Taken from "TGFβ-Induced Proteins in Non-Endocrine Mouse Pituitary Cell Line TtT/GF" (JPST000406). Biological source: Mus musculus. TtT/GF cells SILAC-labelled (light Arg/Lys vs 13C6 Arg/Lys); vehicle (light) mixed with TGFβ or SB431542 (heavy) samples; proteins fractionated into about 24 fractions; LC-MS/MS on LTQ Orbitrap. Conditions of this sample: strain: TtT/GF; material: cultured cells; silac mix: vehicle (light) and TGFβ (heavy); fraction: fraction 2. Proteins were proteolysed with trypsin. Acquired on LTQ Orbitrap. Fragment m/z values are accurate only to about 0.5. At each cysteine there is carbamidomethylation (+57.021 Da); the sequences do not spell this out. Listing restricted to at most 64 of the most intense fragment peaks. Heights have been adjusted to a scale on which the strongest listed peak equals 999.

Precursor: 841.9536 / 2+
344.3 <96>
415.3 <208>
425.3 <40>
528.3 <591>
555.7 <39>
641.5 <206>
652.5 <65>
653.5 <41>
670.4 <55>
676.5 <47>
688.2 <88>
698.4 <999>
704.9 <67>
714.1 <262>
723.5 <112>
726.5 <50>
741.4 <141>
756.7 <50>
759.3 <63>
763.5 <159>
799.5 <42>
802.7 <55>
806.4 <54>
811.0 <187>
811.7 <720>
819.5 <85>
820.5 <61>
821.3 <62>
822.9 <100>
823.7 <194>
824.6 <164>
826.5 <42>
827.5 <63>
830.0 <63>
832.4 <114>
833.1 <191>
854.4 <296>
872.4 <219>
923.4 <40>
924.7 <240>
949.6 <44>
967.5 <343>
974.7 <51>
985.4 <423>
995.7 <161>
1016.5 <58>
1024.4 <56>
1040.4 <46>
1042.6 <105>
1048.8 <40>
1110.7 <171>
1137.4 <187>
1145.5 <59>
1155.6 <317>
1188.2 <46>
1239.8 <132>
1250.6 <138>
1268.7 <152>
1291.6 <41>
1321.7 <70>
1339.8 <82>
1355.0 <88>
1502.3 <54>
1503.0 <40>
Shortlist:
#1 GLGTDEDAIIGILAYR[Label:13C(6)] | 99%
PTMs: a heavy SILAC label on R16
Chemical formula: C68[13C]6H121N19O25
Monoisotopic mass: 1681.8982 Da
Precursor error: -3.3 ppm
Intensity explained: 65%
Bond coverage: 10 of 15
Protein's organism: Mus musculus
Peak labels:
ion	m/z
y6	698.4
y7	811.7
y4	528.3
b10	985.4
b10-H2O	967.5
b12	1155.6
b9-H2O	854.4
y8	924.7
b9	872.4
y3	415.3
y5	641.5
p-H2O 2+	833.1
y10	1110.7
y9	995.7
b13	1268.7
b8-H2O	741.4
y11	1239.8
b11	1042.6
y2	344.3
b7	688.2
b14	1339.8
b14-H2O	1321.7
b8	759.3
b7-H2O	670.4